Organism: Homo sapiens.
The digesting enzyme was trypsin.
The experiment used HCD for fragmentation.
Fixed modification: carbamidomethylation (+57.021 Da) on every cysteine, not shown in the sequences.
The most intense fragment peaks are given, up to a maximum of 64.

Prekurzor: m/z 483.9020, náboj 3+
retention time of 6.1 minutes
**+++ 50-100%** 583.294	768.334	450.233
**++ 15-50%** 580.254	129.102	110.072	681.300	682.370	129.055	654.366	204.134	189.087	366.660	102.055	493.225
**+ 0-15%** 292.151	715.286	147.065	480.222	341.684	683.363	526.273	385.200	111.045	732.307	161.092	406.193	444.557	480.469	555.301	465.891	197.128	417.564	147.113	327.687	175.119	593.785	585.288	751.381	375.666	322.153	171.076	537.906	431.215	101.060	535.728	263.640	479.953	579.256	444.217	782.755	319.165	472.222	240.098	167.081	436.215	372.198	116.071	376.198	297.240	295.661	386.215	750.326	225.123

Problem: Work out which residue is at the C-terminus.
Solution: Lysine, K.

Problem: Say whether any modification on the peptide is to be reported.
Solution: The answer is no.

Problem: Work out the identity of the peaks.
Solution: 147.113 y1 +K; 204.134 y2 +G; 406.193 y4 +SD; 493.225 y5 +S; 580.254 y6 +S; 681.300 y7 +T; 768.334 y8 +S; 372.198 b4; 526.273 b6 +PG; 263.640 b6(2+); 583.294 b7 +G; 292.151 b7(2+); 341.684 b8(2+) +V; 385.200 b9(2+) +S; 129.102 y1-18; 750.326 y8-18; 375.666 y8-18(2+); 751.381 b9-18; 376.198 b9-18(2+); 555.301 a7; 161.092 internal ST-28; 171.076 internal ST-18; 189.087 internal ST

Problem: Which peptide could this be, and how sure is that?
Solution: GRASPGGVSTSSSDGK - secure, 99%

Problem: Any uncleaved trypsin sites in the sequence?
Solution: The enzyme failed to cut after R2, giving a count of 1.